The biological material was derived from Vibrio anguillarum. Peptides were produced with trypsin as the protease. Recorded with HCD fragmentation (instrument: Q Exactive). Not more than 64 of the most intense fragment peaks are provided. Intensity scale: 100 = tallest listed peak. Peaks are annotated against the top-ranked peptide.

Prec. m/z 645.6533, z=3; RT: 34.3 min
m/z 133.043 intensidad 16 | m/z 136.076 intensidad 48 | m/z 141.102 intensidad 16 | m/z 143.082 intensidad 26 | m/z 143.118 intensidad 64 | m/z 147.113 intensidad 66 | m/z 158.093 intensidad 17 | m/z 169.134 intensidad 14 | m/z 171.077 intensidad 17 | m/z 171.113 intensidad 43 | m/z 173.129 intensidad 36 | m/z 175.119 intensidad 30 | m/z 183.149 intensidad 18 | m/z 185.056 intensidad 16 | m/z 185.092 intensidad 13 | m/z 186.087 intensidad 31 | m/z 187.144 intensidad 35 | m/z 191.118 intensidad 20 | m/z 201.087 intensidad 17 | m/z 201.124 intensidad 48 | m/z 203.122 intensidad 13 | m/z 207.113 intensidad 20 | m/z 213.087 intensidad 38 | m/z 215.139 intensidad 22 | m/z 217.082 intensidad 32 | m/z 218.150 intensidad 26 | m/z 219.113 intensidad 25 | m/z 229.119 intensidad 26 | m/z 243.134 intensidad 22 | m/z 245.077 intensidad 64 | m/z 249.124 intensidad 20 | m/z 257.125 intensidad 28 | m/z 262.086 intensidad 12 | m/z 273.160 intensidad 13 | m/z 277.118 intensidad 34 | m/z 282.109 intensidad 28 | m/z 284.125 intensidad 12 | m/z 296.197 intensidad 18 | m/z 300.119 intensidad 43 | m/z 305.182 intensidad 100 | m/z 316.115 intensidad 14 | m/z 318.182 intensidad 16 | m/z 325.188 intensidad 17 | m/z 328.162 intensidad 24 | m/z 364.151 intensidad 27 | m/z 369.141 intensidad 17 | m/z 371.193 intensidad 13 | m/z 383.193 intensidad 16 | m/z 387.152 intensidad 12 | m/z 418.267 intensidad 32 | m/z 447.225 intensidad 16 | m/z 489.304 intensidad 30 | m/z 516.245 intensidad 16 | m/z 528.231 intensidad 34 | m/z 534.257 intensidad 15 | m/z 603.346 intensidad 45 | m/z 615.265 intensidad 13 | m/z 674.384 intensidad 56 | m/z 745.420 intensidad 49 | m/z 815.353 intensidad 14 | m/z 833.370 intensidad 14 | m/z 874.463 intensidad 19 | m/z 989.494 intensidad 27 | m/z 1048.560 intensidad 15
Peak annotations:
y3 305.182
y1 147.113
a2 143.118
y7 674.384
y8 745.420
y2-NH3 201.124
y6 603.346
b2 171.113
internal SPD 300.119
internal PDSLD 528.231
y4 418.267
y5 489.304
internal SPD-H2O 282.109
internal AAN 257.125
y10 989.494
internal FES 364.151
y2 218.150
internal AANA 328.162
y9 874.463
b5-H2O 516.245
b4 447.225
b3 318.182
b5 534.257
internal DEA 316.115
b8-H2O 815.353
b8 833.370
internal SPDS 387.152
Candidates:
- VAFESPDSLDEAANAISAK (0.99)
Elemental formula: C83H131N21O32
Matched intensity: 52%
Backbone bonds with an ion: 15 of 18
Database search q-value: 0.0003
Precursor neutral mass: 1933.938 Da
Residues whose order the peaks leave open: V1-A2, P6-S8